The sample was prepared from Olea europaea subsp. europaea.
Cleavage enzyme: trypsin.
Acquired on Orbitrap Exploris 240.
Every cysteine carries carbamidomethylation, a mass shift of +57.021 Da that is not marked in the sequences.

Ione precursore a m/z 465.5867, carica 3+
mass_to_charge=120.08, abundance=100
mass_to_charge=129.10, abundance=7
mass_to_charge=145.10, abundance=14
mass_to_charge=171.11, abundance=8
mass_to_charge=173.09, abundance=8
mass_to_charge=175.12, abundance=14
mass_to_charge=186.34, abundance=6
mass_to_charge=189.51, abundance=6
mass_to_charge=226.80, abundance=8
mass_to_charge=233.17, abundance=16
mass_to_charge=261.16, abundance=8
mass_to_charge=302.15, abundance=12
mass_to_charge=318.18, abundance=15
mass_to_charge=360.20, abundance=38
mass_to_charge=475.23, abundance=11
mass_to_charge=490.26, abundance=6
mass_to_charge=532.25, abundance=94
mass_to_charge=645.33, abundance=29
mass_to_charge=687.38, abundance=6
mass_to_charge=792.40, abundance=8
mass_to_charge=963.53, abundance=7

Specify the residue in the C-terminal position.
That is arginine (R).

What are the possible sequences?
ATFIGLFLGDANR, probability 99%

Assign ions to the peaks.
120.08: immonium F
145.10: a2
171.11: int(IG)
173.09: b2
175.12: y1
233.17: int(FI-CO)
261.16: int(FI)
302.15: b3-H2O
318.18: int(FIG)
360.20: y3
475.23: y4
490.26: b5
532.25: y5
645.33: y6
792.40: y7

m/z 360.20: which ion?
Ion: y3. m/z: 360.20. Corresponds to the last 3 residues (ANR), charge 1+.

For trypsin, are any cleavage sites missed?
It has none.